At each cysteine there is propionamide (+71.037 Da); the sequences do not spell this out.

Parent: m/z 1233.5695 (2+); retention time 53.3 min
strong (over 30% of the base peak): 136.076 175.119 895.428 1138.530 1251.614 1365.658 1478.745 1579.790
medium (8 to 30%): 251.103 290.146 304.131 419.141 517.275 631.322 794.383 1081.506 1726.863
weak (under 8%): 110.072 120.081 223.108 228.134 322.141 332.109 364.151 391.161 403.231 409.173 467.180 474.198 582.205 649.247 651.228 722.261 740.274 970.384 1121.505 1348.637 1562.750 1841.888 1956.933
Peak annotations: 175.12: y(1), 290.15: y(2), 403.23: y(3), 517.28: y(4), 631.32: y(5), 794.38: y(6), 895.43: y(7), 1081.51: y(8), 1138.53: y(9), 1251.61: y(10), 1365.66: y(11), 1478.75: y(12), 1579.79: y(13), 1726.86: y(14), 1841.89: y(15), 322.14: b(3), 409.17: b(4), 740.27: b(7), 1121.51: y(9)-NH3, 1348.64: y(11)-NH3, 304.13: b(3)-H2O, 391.16: b(4)-H2O, 722.26: b(7)-H2O, 970.38: b(9)-H2O, 223.11: SY-CO internal, 228.13: LN internal, 251.10: SY internal, 332.11: TDD internal, 364.15: DFT internal, 419.14: STDD internal, 467.18: YSTD internal, 120.08: Imm-F, 136.08: Imm-Y
Candidate peptides:
- ASYSTDDFTLNLGWTYNNLDR (very high)
PTMs: none
Molecular formula: C109H156N28O38
Theoretical neutral mass: 2465.1135 Da
Mass error: +4.4 ppm
Matched intensity: 95%
Backbone bonds with an ion: 17 of 20
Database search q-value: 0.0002
Precursor neutral mass: 2465.124 Da
Order not fixed by the main ion series: A1-Y3, T5-D6

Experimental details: Cleaved with trypsin. The instrument in this experiment was Q Exactive.